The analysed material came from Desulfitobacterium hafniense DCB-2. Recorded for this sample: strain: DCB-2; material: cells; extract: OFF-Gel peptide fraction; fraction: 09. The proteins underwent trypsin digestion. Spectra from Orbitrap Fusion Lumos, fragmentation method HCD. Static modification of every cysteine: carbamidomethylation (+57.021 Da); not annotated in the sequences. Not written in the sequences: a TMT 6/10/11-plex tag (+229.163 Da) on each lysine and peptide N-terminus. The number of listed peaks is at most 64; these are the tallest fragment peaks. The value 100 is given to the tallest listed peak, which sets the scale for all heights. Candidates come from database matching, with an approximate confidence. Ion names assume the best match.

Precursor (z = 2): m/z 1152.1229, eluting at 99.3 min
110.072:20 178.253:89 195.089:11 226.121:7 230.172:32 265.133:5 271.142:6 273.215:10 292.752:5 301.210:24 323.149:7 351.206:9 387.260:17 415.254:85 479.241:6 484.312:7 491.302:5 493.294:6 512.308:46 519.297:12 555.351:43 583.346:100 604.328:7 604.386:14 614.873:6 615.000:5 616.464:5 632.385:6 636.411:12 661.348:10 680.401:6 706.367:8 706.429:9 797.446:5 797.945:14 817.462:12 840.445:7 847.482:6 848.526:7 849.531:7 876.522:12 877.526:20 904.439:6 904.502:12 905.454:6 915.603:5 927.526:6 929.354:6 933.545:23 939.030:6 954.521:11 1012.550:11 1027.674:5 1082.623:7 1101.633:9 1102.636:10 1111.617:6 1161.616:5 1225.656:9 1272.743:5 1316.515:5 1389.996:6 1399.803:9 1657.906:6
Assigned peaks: 904.439 is y8 | 301.210 is b1 | 415.254 is b2 | 512.308 is b3 | 583.346 is b4 | 680.401 is b5 | 876.522 is b7 | 933.545 is b8 | 1101.633 is b10 | 1399.803 is b13 | 797.446 is b15^2 | 479.241 is y4-H2O | 840.445 is y8-CH4SO | 273.215 is a1 | 387.260 is a2 | 484.312 is a3 | 555.351 is a4 | 848.526 is a7 | 195.089 is int HG | 226.121 is int GPA | 271.142 is int GVN | 323.149 is int GQH | 351.206 is int PPVG | 519.297 is int PAPPVG | 604.328 is int PALGQH | 110.072 is immonium H | 230.172 is intact tag | 849.531 is a7 M+1 | 1102.636 is b10 M+1
Best match: ANPAPPVGPALGQHGVNIM(ox)AF
Confidence: 98%
PTMs: oxidation on M19
Chemical formula: C101[13C]4H164N27[15N]O28S
Theoretical neutral mass: 2302.2095 Da
Precursor mass error: +9.4 ppm
Precursor neutral mass: 2302.231 Da
Termini: one end was not made by the enzyme
Residues the ladder does not order: P6-V7, P9-A10, L11-Q13, H14-G15, V16-F21